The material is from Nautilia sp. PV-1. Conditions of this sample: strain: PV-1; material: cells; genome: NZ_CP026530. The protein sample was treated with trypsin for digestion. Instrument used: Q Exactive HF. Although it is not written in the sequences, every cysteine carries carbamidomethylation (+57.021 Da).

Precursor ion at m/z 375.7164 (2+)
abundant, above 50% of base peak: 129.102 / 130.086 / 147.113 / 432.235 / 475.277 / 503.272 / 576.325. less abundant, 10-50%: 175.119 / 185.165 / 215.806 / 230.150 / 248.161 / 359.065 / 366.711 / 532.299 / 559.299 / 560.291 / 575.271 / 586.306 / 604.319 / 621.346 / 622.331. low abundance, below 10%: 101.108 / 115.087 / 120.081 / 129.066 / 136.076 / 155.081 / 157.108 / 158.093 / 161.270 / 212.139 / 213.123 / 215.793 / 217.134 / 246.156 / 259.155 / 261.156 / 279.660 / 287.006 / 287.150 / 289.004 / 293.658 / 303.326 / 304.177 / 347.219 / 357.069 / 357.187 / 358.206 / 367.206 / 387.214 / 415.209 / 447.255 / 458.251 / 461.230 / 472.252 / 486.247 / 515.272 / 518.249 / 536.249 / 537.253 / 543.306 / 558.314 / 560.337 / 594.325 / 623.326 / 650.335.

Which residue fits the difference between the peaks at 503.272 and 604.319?
Measured gap 101.047 versus residue mass 101.048: a match to threonine (T).

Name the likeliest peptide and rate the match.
{"RFAGATK": 0.98}

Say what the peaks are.
101.108: imm(K)
120.081: imm(F)
129.066: int(AG)
129.102: y1-H2O
130.086: y1-NH3
147.113: y1
230.150: y2-H2O
248.161: y2
287.150: b2-NH3
293.658: b6-H2O++
304.177: b2
347.219: a3
358.206: y4-H2O
366.711: prec-H2O++
367.206: prec-NH3++
415.209: b4-NH3
432.235: b4
447.255: y5
475.277: a5
486.247: b5-NH3
503.272: b5
576.325: a6
586.306: b6-H2O
594.325: y6
604.319: b6

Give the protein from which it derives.
High affinity branched-chain amino acid ABC transporter, periplasmic amino acid-binding protein (NAMH_0078, B9L7B1, Nautilia profundicola), residues 106 to 112.